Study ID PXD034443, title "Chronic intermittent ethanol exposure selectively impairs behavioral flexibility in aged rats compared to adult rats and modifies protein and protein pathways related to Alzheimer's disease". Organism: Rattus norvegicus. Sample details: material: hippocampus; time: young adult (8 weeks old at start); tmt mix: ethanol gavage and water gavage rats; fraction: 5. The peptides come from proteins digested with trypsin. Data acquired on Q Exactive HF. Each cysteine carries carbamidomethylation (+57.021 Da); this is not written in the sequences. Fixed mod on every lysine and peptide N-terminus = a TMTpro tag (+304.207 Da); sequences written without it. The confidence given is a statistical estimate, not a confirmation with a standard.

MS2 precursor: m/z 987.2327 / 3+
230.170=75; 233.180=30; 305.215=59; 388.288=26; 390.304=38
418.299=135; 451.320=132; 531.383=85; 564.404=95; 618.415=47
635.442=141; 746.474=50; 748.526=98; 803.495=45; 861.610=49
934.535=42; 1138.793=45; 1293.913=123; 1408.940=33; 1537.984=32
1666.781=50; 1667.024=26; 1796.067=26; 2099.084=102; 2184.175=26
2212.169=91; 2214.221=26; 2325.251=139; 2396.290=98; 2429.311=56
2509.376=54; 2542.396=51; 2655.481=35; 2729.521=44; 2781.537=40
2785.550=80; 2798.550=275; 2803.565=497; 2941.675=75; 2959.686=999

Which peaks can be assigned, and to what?
451.320 [y1 +K]; 564.404 [y2 +L]; 635.442 [y3 +A]; 748.526 [y4 +L]; 861.610 [y5 +L]; 1293.913 [y6 +K]; 1408.940 [y7 +D]; 1537.984 [y8 +E]; 1667.024 [y9 +E]; 1796.067 [y10 +E]; 2214.221 [y14]; 2429.311 [y16 +SQ]; 2542.396 [y17 +L]; 418.299 [b1 +L]; 531.383 [b2 +L]; 618.415 [b3 +S]; 746.474 [b4 +Q]; 803.495 [b5 +G]; 934.535 [b6 +M]; 1666.781 [b12]; 2099.084 [b13 +K]; 2212.169 [b14 +L]; 2325.251 [b15 +L]; 2396.290 [b16 +A]; 2509.376 [b17 +L]; 390.304 [a1]; 2184.175 [a14]; 2959.686 [prec]; 305.215 [tag ion]

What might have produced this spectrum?
LLSQGMTEEEEDKLLALK
Probability: 99%
Also possible: -

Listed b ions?
b1, b2, b3, b4, b5, b6, b12, b13, b14, b15, b16 and b17.

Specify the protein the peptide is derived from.
Phosphoinositide 3-kinase regulatory subunit 4 (Pik3r4, P0C0R5), residues 774 to 791.

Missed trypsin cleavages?
Missed sites: 1, after K13.